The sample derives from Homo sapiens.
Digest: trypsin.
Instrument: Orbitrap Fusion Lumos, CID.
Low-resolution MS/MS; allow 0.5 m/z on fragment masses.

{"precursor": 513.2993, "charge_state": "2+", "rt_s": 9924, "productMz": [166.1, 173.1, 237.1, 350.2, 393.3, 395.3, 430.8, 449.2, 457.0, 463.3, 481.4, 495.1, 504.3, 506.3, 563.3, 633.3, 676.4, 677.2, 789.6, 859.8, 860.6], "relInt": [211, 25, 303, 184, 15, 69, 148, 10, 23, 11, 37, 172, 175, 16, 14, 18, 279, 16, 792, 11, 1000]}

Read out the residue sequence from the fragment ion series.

The 2+ precursor at m/z 513.2993 corresponds to a neutral mass of 1024.584 Da.

y-ion ladder, read starting at the C-terminus, from H2O plus a proton (19.018):
y1 166.1: +147.1 = maybe F, or M(+15.99)
y2 237.1: +71.0 = A
y3 350.2: +113.1 = L/I
From the last y ion up to MH+: 675.4 = residues not identified by this step

b ladder (N-terminus first), start = proton (1.007):
b1 393.3: +392.3 = Y with the terminal +229.16
b2 506.3: +113.0 = L/I
b3 563.3: +57.0 = G
b4 676.4: +113.1 = L/I
b5 789.6: +113.2 = L/I
b6 860.6: +71.0 = A
Final b -> MH+ less water: 147.0 = maybe F, or M(+15.99)

From these steps alone: (tmt)-YLGLLA<147.1>. Read L as L or I.

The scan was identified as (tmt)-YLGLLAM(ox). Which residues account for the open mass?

147.1: M(ox), 147.035 by calculation
Whole peptide: calculated 1024.583 Da, measured 1024.584.

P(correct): 99%
Annotation:
ion	m/z
y1	166.1
y2	237.1
y3	350.2
b1	393.3
p-H2O^2+	504.3
b2	506.3
b3	563.3
b4	676.4
b5	789.6
b6	860.6